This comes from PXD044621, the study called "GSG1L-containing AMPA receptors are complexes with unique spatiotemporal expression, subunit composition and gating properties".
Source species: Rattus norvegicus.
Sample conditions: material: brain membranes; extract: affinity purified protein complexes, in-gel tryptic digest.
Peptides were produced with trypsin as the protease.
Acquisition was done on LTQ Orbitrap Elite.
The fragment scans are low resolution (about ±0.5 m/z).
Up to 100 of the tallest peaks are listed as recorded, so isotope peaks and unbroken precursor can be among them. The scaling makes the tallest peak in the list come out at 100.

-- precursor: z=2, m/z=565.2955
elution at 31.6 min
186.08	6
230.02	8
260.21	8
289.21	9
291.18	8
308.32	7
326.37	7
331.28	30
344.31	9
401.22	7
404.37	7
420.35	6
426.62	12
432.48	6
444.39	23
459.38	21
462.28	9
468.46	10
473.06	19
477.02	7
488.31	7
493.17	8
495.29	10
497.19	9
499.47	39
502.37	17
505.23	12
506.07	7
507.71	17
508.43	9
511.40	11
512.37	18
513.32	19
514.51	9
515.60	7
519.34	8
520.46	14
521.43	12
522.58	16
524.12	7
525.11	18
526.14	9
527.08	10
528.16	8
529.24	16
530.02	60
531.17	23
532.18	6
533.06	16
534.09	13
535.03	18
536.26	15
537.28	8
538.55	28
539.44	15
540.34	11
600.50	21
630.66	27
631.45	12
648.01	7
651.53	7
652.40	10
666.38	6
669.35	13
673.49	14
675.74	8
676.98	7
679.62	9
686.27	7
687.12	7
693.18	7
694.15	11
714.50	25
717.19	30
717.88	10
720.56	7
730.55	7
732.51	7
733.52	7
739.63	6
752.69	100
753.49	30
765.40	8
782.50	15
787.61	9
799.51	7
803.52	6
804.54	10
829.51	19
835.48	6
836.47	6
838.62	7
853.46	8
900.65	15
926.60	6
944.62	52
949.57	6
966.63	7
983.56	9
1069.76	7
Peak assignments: 260.21 y2, 331.28 y3, 444.39 y4, 600.50 y5, 714.50 y6, 829.51 y7, 944.62 y8, 530.02 y9^2, 186.08 b2, 686.27 b6, 799.51 b7, 983.56 b9, 926.60 y8-18, 669.35 b6-17, 853.46 b8-17
Peptide candidates: {"ANDDNK(+27.99)IALK": 0.90}
Chemical formula: C47H80N14O18 | Mass error: -0.9 ppm | Share of listed intensity explained: 22% | Cleavages seen: 9 of 9 | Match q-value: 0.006 | Order not shown by the fragments: none